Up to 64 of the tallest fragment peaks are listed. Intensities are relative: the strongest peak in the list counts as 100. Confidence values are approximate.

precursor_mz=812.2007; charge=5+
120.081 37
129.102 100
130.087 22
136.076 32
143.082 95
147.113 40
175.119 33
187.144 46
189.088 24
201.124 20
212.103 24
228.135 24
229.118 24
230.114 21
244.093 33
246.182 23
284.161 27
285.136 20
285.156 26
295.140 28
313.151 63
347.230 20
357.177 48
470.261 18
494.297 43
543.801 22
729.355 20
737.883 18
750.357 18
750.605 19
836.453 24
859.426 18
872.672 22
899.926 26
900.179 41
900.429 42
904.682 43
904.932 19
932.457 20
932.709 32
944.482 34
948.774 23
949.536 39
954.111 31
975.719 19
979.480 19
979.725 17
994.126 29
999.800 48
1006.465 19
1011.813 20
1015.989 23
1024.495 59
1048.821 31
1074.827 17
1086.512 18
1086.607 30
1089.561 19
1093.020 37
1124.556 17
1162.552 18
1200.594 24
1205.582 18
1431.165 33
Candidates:
1. [Carbamyl]-VSTLQDLLFHSDC[Carbamidomethyl]VTLHC[Carbamidomethyl]GLNEHNHHLINDFTVK (0.99)
PTMs: carbamylation on the N-terminus, carbamidomethylation on C13 and carbamidomethylation on C18; Share of listed intensity explained: 61%; Source protein: C-terminal-binding protein 1 (CTBP1, Q13363); Residues: 220-253; Species: Homo sapiens; Order taken from the database: T3-Q5, D6-L7, S11-L16, G19-L20, N21-E22, H23-H25, I28-D30
Explained peaks:
129.102	y1-H2O+
143.082	b1+
313.151	b3-H2O+
1024.495	y17++
357.177	internal LQD
999.800	y25+++
494.297	y4+
147.113	y1+
949.536	y8+
120.081	immonium F
1093.020	y18++
944.482	y16++
244.093	internal QD
1048.821	y26+++
954.111	y24+++
1086.607	y9+
285.156	internal GLN
212.103	b2-H2O+
836.453	y7+
229.118	internal DL
189.088	internal ST
228.135	internal LN
246.182	y2+
1015.989	y17-NH3++
543.801	y9++
130.087	y1-NH3+
230.114	b2+
347.230	y3+
285.136	internal FH
201.124	internal VT
1162.552	y29+++
470.261	internal LQDL
1086.512	y27+++
737.883	y12++
859.426	y14++

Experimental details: Sample species: Homo sapiens. Experimental condition: clinical group: histologically normal; time: adult; material: natural killer cells; extract: basic reversed-phase peptide fractionation; method: basic reversed-phase fractionation, LTQ Orbitrap Elite; fraction: 14. The protein sample was treated with trypsin for digestion. Dissociation method: HCD.